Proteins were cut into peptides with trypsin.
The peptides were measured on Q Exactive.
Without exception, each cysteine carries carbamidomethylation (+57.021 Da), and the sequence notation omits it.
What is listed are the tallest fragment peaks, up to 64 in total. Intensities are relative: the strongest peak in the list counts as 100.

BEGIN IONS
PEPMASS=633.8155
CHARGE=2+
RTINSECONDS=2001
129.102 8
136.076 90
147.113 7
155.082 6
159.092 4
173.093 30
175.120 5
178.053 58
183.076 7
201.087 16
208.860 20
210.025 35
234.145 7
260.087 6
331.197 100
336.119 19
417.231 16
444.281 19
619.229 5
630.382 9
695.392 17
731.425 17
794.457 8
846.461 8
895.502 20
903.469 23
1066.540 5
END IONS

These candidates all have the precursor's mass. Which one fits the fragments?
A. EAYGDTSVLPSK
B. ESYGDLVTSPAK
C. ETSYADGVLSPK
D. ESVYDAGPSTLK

A

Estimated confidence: high, 99%
Fragment matches: {"147.113": "y1 +K", "234.145": "y2 +S", "331.197": "y3 +P", "444.281": "y4 +L", "630.382": "y6 +SV", "731.425": "y7 +T", "846.461": "y8 +D", "903.469": "y9 +G", "1066.540": "y10 +Y", "201.087": "b2 +EA", "129.102": "y1-H2O", "183.076": "b2-H2O", "619.229": "b6-H2O", "173.093": "a2", "336.119": "internal YGD", "136.076": "imm. Y"}